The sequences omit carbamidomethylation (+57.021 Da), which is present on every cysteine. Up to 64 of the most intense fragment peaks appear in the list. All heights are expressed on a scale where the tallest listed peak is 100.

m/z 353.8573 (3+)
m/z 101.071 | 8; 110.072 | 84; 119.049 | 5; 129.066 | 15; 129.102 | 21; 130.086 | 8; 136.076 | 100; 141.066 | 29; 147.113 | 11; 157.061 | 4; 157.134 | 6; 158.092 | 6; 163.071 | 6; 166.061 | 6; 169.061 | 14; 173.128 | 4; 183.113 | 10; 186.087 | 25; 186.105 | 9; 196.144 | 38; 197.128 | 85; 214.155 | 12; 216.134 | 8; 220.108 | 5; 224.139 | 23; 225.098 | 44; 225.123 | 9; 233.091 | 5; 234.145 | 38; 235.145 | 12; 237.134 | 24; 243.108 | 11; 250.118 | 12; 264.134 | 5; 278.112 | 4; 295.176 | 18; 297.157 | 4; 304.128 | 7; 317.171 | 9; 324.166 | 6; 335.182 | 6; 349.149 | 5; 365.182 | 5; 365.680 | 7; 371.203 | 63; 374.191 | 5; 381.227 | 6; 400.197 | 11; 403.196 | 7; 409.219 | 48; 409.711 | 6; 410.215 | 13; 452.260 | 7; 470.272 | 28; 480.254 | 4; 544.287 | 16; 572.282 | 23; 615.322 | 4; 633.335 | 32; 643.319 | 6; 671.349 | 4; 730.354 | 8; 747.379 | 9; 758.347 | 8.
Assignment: QLANYVHSK, probability 99%
Chemical formula: C47H74N14O14
Monoisotopic mass: 1058.5509 Da
Error: -0.8 ppm
Intensity explained: 68%
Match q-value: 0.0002
Protein: Alpha-galactosidase A (GLA, P06280)
Protein's organism: Homo sapiens
Neutral mass: 1058.550 Da
Assignments:
m/z 101.071 | 8 <a1>; 110.072 | 84 <imm. H>; 119.049 | 5 <unknown>; 129.066 | 15 <unknown>; 129.102 | 21 <y1-18>; 130.086 | 8 <y1-17>; 136.076 | 100 <imm. Y>; 141.066 | 29 <unknown>; 147.113 | 11 <y1>; 157.061 | 4 <unknown>; 157.134 | 6 <unknown>; 158.092 | 6 <internal-AN-28>; 163.071 | 6 <unknown>; 166.061 | 6 <unknown>; 169.061 | 14 <unknown>; 173.128 | 4 <unknown>; 183.113 | 10 <unknown>; 186.087 | 25 <internal-AN>; 186.105 | 9 <y3(2+)>; 196.144 | 38 <unknown>; 197.128 | 85 <unknown>; 214.155 | 12 <a2>; 216.134 | 8 <y2-18>; 220.108 | 5 <unknown>; 224.139 | 23 <b2-18>; 225.098 | 44 <internal-HS>; 225.123 | 9 <b2-17>; 233.091 | 5 <unknown>; 234.145 | 38 <y2>; 235.145 | 12 <unknown>; 237.134 | 24 <internal-VH>; 243.108 | 11 <unknown>; 250.118 | 12 <internal-NY-28>; 264.134 | 5 <unknown>; 278.112 | 4 <internal-NY>; 295.176 | 18 <b3-18>; 297.157 | 4 <unknown>; 304.128 | 7 <unknown>; 317.171 | 9 <y5(2+)>; 324.166 | 6 <internal-VHS>; 335.182 | 6 <unknown>; 349.149 | 5 <internal-ANY>; 365.182 | 5 <unknown>; 365.680 | 7 <y6-17(2+)>; 371.203 | 63 <y3>; 374.191 | 5 <y6(2+)>; 381.227 | 6 <unknown>; 400.197 | 11 <internal-YVH>; 403.196 | 7 <unknown>; 409.219 | 48 <b4-18>; 409.711 | 6 <y7(2+)>; 410.215 | 13 <unknown>; 452.260 | 7 <y4-18>; 470.272 | 28 <y4>; 480.254 | 4 <unknown>; 544.287 | 16 <unknown>; 572.282 | 23 <b5-18>; 615.322 | 4 <y5-18>; 633.335 | 32 <y5>; 643.319 | 6 <unknown>; 671.349 | 4 <b6-18>; 730.354 | 8 <y6-17>; 747.379 | 9 <y6>; 758.347 | 8 <unknown>.

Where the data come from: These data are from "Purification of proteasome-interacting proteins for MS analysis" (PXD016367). The sample was obtained from Homo sapiens. Sample conditions: strain: HCT116; material: cells; genotype: PSMD6-EGFP-3xFLAG knock-in (homozygous); treatment: formaldehyde cross-linking 0.2%; extract: anti-FLAG pull-down, FLAG peptide elution. enzyme=trypsin. Instrument: Q Exactive (fragmentation by HCD).